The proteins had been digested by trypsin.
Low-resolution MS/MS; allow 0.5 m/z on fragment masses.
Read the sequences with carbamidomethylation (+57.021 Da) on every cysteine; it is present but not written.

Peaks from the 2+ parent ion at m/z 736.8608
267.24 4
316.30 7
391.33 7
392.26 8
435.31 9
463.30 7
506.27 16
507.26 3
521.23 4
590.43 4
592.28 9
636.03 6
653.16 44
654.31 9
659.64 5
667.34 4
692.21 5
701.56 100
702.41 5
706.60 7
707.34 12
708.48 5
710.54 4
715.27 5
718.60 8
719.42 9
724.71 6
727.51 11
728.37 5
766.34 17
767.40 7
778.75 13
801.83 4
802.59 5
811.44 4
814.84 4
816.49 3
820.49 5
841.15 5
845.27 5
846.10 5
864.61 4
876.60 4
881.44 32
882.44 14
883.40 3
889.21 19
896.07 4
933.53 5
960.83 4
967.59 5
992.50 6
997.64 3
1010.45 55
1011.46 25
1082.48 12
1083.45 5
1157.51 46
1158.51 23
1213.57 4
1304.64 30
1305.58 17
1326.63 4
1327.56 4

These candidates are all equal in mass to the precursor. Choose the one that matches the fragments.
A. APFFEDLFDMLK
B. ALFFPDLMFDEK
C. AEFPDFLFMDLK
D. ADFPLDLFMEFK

Option A.

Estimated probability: 99%
Ion assignments: 316.30 = b(3), 391.33 = y(3), 435.31 = a(4), 463.30 = b(4), 506.27 = y(4), 507.26 = y(4)+i, 592.28 = b(5), 653.16 = y(10)²⁺ or y(5), 701.56 = y(11)²⁺, 707.34 = b(6), 708.48 = b(6)+i, 766.34 = y(6), 767.40 = y(6)+i, 820.49 = b(7), 881.44 = y(7), 882.44 = y(7)+i, 967.59 = b(8), 992.50 = y(8)-H2O, 1010.45 = y(8), 1011.46 = y(8)+i, 1082.48 = b(9), 1083.45 = b(9)+i, 1157.51 = y(9), 1158.51 = y(9)+i, 1213.57 = b(10), 1304.64 = y(10), 1305.58 = y(10)+i, 1326.63 = b(11), 1327.56 = b(11)+i